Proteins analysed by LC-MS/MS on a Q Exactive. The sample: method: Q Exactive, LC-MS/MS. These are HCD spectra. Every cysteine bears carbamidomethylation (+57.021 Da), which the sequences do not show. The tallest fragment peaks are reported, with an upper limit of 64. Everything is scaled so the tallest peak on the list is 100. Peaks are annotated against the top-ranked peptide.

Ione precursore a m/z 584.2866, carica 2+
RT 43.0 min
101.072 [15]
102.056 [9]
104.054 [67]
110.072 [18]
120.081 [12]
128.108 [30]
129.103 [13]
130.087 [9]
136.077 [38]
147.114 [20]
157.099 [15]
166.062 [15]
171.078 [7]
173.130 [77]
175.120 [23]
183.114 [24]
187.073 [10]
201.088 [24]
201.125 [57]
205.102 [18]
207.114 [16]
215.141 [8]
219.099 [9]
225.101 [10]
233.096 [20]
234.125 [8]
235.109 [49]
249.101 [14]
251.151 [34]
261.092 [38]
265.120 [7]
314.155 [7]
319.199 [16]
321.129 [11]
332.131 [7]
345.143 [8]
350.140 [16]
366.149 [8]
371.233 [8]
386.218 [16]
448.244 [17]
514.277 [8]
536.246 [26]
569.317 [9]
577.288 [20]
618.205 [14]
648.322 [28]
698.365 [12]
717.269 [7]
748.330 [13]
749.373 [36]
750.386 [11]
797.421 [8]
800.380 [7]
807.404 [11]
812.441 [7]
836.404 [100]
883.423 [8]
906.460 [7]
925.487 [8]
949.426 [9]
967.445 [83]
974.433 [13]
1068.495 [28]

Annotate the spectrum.
147.114 -> y1+ +K; 319.199 -> y3+ +AT; 448.244 -> y4+ +E; 577.288 -> y5+ +E; 648.322 -> y6+ +A; 749.373 -> y7+ +T; 836.404 -> y8+ +S; 967.445 -> y9+ +M; 1068.495 -> y10+ +T; 201.125 -> b2+ +VT; 129.103 -> y1-H2O+; 130.087 -> y1-NH3+; 183.114 -> b2-H2O+; 314.155 -> b3-H2O+; 173.130 -> a2+; 201.088 -> internal-AE; 205.102 -> internal-TM-CO; 233.096 -> internal-TM; 102.056 -> imm. E; 104.054 -> imm. M

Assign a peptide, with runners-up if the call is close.
VTMSTAEEATK
Certainty: 0.99

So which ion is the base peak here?
Peak at m/z 836.404, assigned y8+: the last 8 residues (STAEEATK), charge 1+.

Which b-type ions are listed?
b2.